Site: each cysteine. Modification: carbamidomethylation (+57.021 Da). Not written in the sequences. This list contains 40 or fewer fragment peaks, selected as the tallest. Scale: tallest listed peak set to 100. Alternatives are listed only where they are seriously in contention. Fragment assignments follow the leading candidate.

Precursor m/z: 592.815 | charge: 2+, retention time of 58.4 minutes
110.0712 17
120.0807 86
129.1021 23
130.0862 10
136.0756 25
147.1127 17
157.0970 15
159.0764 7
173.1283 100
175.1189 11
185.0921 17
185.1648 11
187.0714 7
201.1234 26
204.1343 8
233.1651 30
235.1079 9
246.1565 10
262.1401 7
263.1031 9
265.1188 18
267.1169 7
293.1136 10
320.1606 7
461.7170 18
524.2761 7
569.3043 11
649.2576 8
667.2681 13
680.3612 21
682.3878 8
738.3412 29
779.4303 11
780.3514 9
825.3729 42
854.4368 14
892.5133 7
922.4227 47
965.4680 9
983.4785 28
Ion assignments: y1+ (147.1127), y2+ (262.1401), y4+ (524.2761), y6+ (680.3612), y7+ (779.4303), y8+ (892.5133), b2+ (293.1136), y1-H2O+ (129.1021), y1-NH3+ (130.0862), a2+ (265.1188), Y immonium (136.0756)
Best hit: EYLVGVYVDK (prob. 0.99)
Modified residues: none; Formula: C56H85N11O17; Theoretical neutral mass: 1183.6125 Da; Share of listed intensity explained: 20%; Backbone bonds with an ion: 6 of 9; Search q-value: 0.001

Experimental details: The protease here was trypsin. The fragmentation method was HCD, and the measurements were made on Orbitrap Exploris 480.